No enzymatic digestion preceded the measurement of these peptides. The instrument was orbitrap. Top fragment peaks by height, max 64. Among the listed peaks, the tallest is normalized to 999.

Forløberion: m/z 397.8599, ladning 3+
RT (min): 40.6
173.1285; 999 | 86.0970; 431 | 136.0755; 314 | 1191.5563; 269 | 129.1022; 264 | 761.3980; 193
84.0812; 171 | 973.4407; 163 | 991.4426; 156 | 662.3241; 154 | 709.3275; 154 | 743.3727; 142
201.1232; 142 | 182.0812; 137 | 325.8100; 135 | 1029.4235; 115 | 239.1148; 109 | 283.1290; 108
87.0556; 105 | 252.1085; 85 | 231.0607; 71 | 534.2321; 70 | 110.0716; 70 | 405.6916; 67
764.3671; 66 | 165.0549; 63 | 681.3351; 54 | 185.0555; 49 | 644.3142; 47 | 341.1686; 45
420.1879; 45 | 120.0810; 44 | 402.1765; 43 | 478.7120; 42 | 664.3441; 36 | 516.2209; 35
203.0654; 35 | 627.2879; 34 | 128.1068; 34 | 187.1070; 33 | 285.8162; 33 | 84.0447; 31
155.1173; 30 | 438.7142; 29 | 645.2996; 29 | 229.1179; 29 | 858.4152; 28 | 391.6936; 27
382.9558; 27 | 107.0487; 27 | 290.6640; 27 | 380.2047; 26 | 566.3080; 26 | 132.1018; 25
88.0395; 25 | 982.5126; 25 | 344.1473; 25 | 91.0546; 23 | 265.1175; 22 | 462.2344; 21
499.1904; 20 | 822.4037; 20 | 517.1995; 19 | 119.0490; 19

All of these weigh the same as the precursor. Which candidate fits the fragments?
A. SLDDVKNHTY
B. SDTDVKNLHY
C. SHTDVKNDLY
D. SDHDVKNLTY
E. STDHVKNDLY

Final answer: A, SLDDVKNHTY. Number of matched b and y ions: 9 for A, 2 for B, 2 for C, 3 for D and 2 for E.

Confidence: 0.99
Peak annotations: 84.0812 imm K-NH3, 86.0970 imm L/I, 87.0556 imm N, 88.0395 imm D, 110.0716 imm H, 136.0755 imm Y, 173.1285 a2, 182.0812 y1, 201.1232 b2, 203.0654 int. DD-CO, 229.1179 int. LD, 231.0607 int. DD, 239.1148 int. HT, 252.1085 int. NH, 265.1175 y2-H2O, 283.1290 y2, 344.1473 int. LDD, 380.2047 int. KNH, 402.1765 y3-H2O, 420.1879 y3, 438.7142 y7^2, 516.2209 y4-H2O, 517.1995 y4-NH3, 534.2321 y4, 644.3142 y5-H2O, 645.2996 y5-NH3, 662.3241 y5, 761.3980 y6, 858.4152 y7-H2O, 973.4407 y8-H2O, 991.4426 y8